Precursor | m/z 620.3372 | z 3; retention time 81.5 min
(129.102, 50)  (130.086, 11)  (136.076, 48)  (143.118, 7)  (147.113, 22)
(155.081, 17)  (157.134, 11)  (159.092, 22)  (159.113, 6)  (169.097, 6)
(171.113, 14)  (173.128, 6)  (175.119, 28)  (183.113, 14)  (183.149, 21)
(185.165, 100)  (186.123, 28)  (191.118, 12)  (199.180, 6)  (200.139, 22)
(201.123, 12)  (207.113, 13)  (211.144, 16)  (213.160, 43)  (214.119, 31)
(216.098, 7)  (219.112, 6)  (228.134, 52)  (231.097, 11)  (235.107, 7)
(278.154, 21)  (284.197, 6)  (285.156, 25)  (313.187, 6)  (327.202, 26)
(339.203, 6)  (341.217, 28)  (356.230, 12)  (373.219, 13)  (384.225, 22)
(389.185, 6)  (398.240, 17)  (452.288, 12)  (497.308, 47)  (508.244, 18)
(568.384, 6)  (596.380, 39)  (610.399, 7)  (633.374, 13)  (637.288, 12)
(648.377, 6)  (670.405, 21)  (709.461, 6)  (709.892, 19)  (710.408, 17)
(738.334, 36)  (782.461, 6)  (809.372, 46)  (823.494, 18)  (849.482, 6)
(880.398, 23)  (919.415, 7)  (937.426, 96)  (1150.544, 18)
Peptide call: LVGGVAVINVGAATETEMK
Chance of being right: 99%
Modified residues: none
Molecular formula: C80H139N21O27S
Theoretical neutral mass: 1857.9870 Da
Precursor error: +1.5 ppm
Share of listed intensity explained: 65%
Backbone bonds with an ion: 12 of 18
Measured neutral mass: 1857.990 Da
Assigned peaks:
(129.102, 50)[y1-H2O]  (130.086, 11)[y1-NH3]  (136.076, 48)[?]  (143.118, 7)[int(VA-CO)]  (147.113, 22)[y1]
(155.081, 17)[?]  (157.134, 11)[?]  (159.092, 22)[?]  (159.113, 6)[?]  (169.097, 6)[?]
(171.113, 14)[int(VA)]  (173.128, 6)[?]  (175.119, 28)[?]  (183.113, 14)[?]  (183.149, 21)[?]
(185.165, 100)[a2]  (186.123, 28)[int(NV-CO)]  (191.118, 12)[?]  (199.180, 6)[?]  (200.139, 22)[int(IN-CO)]
(201.123, 12)[?]  (207.113, 13)[?]  (211.144, 16)[?]  (213.160, 43)[b2]  (214.119, 31)[int(NV)]
(216.098, 7)[?]  (219.112, 6)[?]  (228.134, 52)[int(IN)]  (231.097, 11)[int(TE)]  (235.107, 7)[?]
(278.154, 21)[y2]  (284.197, 6)[int(AVI)]  (285.156, 25)[int(GGVA)]  (313.187, 6)[int(VGGV)]  (327.202, 26)[b4]
(339.203, 6)[?]  (341.217, 28)[?]  (356.230, 12)[?]  (373.219, 13)[?]  (384.225, 22)[int(INVG)]
(389.185, 6)[y3-H2O]  (398.240, 17)[int(AVIN)]  (452.288, 12)[?]  (497.308, 47)[b6]  (508.244, 18)[y4]
(568.384, 6)[a7]  (596.380, 39)[b7]  (610.399, 7)[?]  (633.374, 13)[?]  (637.288, 12)[y5]
(648.377, 6)[?]  (670.405, 21)[?]  (709.461, 6)[b8]  (709.892, 19)[?]  (710.408, 17)[?]
(738.334, 36)[y6]  (782.461, 6)[?]  (809.372, 46)[y7]  (823.494, 18)[?]  (849.482, 6)[?]
(880.398, 23)[?]  (919.415, 7)[y9-H2O]  (937.426, 96)[y9]  (1150.544, 18)[y11]

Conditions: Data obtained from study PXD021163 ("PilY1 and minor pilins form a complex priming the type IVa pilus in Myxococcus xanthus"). The sample was taken from Myxococcus xanthus DK 1622. Experimental condition: strain: DK1622 derivative. Peptides were generated by digestion with trypsin. The data come from Q Exactive.